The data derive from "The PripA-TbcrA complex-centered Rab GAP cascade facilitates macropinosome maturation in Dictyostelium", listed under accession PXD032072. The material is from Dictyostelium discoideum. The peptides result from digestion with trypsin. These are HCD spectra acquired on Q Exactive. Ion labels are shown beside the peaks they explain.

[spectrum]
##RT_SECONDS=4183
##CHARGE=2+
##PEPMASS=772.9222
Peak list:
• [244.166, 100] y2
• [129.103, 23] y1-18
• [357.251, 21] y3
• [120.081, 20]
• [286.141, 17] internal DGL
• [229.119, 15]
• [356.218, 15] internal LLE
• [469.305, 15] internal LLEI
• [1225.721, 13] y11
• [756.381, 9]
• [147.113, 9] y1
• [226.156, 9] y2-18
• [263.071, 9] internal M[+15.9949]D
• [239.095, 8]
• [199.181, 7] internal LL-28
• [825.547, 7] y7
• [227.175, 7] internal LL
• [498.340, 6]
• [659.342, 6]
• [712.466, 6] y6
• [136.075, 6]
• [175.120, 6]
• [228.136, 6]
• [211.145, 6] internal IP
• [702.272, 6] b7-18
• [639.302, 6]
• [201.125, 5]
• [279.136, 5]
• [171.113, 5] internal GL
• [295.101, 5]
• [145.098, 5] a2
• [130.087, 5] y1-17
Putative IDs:
  ATM[+15.9949]DDGLLEIIIPK | 90%
Modified residues: oxidation on M3
Elemental formula: C68H117N15O23S
Precursor mass error: +8.5 ppm
Share of listed intensity explained: 73%
Backbone bonds with an ion: 6 of 13